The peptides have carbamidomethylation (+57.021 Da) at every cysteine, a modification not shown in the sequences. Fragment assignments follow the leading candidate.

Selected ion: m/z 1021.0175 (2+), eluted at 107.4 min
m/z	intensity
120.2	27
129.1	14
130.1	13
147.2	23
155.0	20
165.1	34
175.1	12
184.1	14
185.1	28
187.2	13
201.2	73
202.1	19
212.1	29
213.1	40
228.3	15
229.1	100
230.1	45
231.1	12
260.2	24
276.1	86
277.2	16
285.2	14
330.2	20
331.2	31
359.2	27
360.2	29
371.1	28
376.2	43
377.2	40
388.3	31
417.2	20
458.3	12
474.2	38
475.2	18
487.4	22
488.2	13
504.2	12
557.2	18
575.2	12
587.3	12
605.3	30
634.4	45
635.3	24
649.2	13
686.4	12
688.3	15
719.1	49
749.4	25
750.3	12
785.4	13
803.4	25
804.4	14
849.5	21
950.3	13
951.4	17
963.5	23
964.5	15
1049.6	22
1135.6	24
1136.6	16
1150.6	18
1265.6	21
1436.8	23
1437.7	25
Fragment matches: 147.2 [y1] | 260.2 [y2] | 388.3 [y3] | 487.4 [y4] | 634.4 [y5] | 749.4 [y6] | 1135.6 [y10] | 1436.8 [y13] | 719.1 [y13 2+] | 229.1 [b2] | 376.2 [b3] | 504.2 [b4] | 605.3 [b5] | 129.1 [y1-H2O] | 1265.6 [y11-NH3] | 212.1 [b2-NH3] | 587.3 [b5-H2O] | 201.2 [a2] | 120.2 [imm F] | 635.3 [y5 M+1] | 750.3 [y6 M+1] | 1136.6 [y10 M+1] | 1437.7 [y13 M+1]
Interpretation: DLFQTPGFGDTIDFVQIK
Match probability: 99%
Next best: nothing close
PTMs: none
Calculated mass: 2040.0204 Da
Mass error: +0.0 ppm
Share of listed intensity explained: 44%
Stretches of unproven order: D1-L2, P6-F8, G9-I12

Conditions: Organism: Mycolicibacterium smegmatis. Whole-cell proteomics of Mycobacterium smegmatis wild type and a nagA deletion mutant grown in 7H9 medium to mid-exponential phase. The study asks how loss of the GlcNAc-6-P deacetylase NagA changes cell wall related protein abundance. Conditions of this sample: material: whole cells; medium: Middlebrook 7H9; time: mid-exponential phase (OD600 0.8); genotype: nagA deletion mutant. Proteins were digested with trypsin. Instrument: Orbitrap Fusion. Low-resolution MS/MS; allow 0.5 m/z on fragment masses.